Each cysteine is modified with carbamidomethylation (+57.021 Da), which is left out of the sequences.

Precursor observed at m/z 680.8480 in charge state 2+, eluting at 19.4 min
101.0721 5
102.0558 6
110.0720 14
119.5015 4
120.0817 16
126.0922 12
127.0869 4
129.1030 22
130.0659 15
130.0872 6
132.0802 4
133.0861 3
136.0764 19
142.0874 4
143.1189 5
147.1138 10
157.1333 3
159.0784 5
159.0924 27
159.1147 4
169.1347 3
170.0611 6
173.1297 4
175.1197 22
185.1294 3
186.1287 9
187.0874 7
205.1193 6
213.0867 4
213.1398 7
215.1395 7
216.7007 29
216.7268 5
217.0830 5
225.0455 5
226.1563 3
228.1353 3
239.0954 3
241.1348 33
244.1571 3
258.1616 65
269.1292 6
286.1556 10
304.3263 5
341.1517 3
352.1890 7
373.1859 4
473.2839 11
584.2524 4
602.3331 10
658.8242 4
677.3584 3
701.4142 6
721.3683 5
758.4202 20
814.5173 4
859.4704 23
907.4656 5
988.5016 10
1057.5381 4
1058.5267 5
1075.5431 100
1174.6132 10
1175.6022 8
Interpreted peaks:
- y1 +R, 175.1197
- y4 +NIA, 473.2839
- y5 +E, 602.3331
- y7 +GV, 758.4202
- y8 +T, 859.4704
- y9 +E, 988.5016
- y10 +S, 1075.5431
- y11 +V, 1174.6132
- b2 +WV, 286.1556
- b3 +S, 373.1859
- y10-H2O, 1057.5381
- y10-NH3, 1058.5267
- a2, 258.1616
- internal-IA-CO, 157.1333
- internal-TG, 159.0784
- internal-IA, 185.1294
- internal-SE, 217.0830
- internal-NI, 228.1353
- Imm-E, 102.0558
- Imm-W, 159.0924
- y11 iso1, 1175.6022
Best hit: WVSETGVENIAR 0.99
Modifications: none; Elemental formula: C59H93N17O20; Matched intensity: 51%; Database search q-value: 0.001; Observed mass: 1359.681 Da; Stretches of unproven order: G6-V7, N9-A11

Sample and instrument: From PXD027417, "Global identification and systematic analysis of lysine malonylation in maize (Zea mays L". The biological source of the sample is Zea mays. Recorded for this sample: strain: Qingnong-11; material: young leaves; time: four-leaf stage; setting: greenhouse, 25 °C; extract: anti-malonyllysine antibody enrichment of tryptic peptides. Enzyme used for proteolysis: trypsin. Setup: Q Exactive Plus, HCD.